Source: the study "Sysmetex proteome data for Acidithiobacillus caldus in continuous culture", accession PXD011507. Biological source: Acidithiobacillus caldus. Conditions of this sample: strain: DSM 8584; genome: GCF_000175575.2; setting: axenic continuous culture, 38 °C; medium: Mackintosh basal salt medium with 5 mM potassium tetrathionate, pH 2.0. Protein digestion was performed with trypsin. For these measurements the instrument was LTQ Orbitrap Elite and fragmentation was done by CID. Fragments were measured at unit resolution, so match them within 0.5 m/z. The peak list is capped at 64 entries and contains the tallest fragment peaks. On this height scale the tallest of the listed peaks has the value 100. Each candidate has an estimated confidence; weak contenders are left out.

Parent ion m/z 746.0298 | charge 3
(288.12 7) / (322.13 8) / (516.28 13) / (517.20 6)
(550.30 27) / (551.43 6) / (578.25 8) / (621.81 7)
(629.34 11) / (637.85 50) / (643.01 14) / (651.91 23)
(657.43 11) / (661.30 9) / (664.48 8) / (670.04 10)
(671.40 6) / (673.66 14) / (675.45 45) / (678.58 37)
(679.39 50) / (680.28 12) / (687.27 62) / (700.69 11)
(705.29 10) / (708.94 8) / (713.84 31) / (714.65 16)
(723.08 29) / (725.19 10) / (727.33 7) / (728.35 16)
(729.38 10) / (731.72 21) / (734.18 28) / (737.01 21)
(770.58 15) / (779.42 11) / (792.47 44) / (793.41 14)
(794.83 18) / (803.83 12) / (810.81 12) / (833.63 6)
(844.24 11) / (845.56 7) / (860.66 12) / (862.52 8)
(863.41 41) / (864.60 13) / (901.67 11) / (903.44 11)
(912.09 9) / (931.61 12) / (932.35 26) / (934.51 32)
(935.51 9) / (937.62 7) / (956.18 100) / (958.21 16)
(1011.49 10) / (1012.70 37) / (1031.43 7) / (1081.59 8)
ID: TISHFGPEGNDFAALEDLFR
Certainty: secure, 99%
Chemical formula: C101H146N26O32
Calculated mass: 2235.0596 Da
Precursor mass error: +3.5 ppm
Share of listed intensity explained: 45%
Backbone bonds with an ion: 10 of 19
Protein match: Phosphoribulokinase (BAE27_08340, A0A1E7YM60)
Protein's organism: Acidithiobacillus caldus
Measured neutral mass: 2235.068 Da
What each peak is: 550.30 (y4); 679.39 (y5 +E); 792.47 (y6 +L); 863.41 (y7 +A); 934.51 (y8 +A); 1081.59 (y9 +F); 1011.49 (y18²⁺); 578.25 (b11²⁺); 651.91 (b12²⁺ +F); 687.27 (b13²⁺ +A); 723.08 (b14²⁺ +A); 779.42 (b15²⁺ +L); 844.24 (b16²⁺ +E); 901.67 (b17²⁺ +D); 958.21 (b18²⁺ +L); 1031.43 (b19²⁺ +F); 661.30 (y5-H2O); 845.56 (y7-H2O); 643.01 (b12-H2O²⁺); 713.84 (b14-H2O²⁺); 770.58 (b15-H2O²⁺); 322.13 (y2 or b6²⁺); 551.43 (y4 13C); 680.28 (y5 13C); 793.41 (y6 13C); 864.60 (y7 13C); 935.51 (y8 13C)